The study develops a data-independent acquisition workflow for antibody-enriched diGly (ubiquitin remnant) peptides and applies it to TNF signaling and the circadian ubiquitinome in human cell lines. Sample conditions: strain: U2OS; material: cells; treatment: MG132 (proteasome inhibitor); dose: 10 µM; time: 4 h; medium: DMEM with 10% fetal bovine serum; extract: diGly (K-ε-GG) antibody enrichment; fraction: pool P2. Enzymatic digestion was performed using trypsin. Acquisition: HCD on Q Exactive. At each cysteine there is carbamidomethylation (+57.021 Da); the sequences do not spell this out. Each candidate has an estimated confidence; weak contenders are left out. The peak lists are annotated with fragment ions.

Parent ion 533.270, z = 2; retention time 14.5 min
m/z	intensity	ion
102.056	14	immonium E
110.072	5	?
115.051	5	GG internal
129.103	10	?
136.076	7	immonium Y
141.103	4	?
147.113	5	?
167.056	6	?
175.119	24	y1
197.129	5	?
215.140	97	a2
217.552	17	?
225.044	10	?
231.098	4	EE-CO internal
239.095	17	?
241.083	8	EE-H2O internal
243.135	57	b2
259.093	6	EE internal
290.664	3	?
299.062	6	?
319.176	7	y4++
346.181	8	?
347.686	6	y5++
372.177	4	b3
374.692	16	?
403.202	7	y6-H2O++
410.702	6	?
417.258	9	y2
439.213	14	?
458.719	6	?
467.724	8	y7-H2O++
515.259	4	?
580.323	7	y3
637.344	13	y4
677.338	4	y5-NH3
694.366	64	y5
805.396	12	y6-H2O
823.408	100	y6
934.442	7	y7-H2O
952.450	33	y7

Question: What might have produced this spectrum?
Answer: IEEGGYK(+114.04)R
Posterior probability: 0.99

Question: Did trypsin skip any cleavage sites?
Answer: None were missed.

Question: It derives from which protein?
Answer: NAD-capped RNA hydrolase NUDT12 (NUDT12, Q9BQG2), residues 293 to 300.

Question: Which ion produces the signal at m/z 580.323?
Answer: m/z 580.323 = y3; the last 3 residues (YKR), charge 1+.